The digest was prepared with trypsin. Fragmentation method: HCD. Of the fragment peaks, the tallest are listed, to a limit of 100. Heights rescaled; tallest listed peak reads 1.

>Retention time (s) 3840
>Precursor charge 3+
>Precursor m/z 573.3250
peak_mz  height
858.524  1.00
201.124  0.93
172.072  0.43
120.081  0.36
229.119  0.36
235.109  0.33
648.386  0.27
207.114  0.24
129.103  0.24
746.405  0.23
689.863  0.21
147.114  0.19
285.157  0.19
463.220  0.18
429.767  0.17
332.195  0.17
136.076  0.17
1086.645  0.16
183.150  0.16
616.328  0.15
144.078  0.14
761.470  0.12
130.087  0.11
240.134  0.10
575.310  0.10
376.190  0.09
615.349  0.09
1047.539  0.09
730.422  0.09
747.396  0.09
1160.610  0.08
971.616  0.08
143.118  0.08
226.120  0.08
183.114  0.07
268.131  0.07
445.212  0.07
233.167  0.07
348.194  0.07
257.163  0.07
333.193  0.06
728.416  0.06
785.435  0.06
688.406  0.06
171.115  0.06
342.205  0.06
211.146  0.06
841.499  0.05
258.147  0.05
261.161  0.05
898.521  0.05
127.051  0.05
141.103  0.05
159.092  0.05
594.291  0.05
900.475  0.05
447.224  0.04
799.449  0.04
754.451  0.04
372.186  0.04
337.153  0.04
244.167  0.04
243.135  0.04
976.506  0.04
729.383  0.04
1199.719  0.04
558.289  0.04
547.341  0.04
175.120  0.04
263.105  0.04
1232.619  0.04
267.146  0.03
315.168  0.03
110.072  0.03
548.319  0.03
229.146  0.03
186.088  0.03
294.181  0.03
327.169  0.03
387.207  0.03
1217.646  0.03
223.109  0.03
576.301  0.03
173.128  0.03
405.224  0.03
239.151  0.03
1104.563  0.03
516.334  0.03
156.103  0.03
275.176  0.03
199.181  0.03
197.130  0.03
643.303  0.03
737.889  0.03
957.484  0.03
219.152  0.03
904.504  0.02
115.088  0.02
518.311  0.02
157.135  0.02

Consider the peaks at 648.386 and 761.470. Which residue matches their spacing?
Here the gap is 113.084, a match for leucine or isoleucine (L/I) with its residue mass of 113.084.

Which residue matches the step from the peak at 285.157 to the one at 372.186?
The interval measures 87.029 and matches serine (S), residue mass 87.032.

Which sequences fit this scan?
  NGISFIDIPITFRPK: near certain

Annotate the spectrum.
120.081 = imm. F, 129.103 = y1-H2O, 130.087 = y1-NH3, 144.078 = a2, 147.114 = y1, 172.072 = b2, 240.134 = int(GIS-H2O), 244.167 = y2, 257.163 = a3, 258.147 = int(GIS), 267.146 = b3-H2O, 268.131 = b3-NH3, 285.157 = b3, 342.205 = int(IDI), 348.194 = int(ISF), 372.186 = b4, 376.190 = int(FID), 405.224 = int(TFR), 429.767 = y7^2+, 463.220 = int(SFID), 518.311 = int(ITFR), 547.341 = y4, 648.386 = y5, 761.470 = y6, 841.499 = y7-NH3, 858.524 = y7, 971.616 = y8, 1086.645 = y9, 1199.719 = y10

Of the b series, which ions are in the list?
b2, b3 and b4.